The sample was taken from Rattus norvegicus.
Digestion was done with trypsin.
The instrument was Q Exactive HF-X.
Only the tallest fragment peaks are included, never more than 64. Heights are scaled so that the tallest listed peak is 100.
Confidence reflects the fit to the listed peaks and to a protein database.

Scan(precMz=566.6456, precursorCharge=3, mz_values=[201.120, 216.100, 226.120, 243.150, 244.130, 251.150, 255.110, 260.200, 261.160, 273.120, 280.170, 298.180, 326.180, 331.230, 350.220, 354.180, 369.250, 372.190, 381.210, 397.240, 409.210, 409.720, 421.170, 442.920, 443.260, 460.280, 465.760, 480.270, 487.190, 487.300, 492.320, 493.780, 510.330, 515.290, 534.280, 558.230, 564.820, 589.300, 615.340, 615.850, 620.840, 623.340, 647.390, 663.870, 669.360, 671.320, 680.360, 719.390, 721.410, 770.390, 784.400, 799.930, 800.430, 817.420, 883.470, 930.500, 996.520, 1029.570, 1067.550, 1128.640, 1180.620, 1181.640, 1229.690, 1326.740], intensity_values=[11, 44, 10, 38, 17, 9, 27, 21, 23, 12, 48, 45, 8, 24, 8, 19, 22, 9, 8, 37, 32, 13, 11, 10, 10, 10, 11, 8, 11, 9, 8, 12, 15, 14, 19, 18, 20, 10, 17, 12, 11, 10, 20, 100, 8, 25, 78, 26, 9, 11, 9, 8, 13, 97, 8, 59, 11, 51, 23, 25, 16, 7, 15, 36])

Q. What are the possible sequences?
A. VGSQPTVVLHGYEALK - 99%

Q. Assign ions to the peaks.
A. 260.200 = y2 | 331.230 = y3 | 460.280 = y4 | 623.340 = y5 | 680.360 = y6 | 817.420 = y7 | 409.210 = y7²⁺ | 930.500 = y8 | 465.760 = y8²⁺ | 1029.570 = y9 | 515.290 = y9²⁺ | 1128.640 = y10 | 564.820 = y10²⁺ | 1229.690 = y11 | 615.340 = y11²⁺ | 1326.740 = y12 | 663.870 = y12²⁺ | 799.930 = y15²⁺ | 244.130 = b3 | 372.190 = b4 | 669.360 = b7 | 719.390 = y13-NH3²⁺ | 226.120 = b3-H2O | 354.180 = b4-H2O | 216.100 = internal-SQ | 251.150 = internal-LH | 255.110 = internal-GSQ-H2O | 273.120 = internal-GSQ | 350.220 = internal-VLH | 421.170 = internal-GYEA | 487.190 = internal-HGYE | 510.330 = internal-PTVVL | 647.390 = internal-PTVVLH | 800.430 = y15²⁺ M+1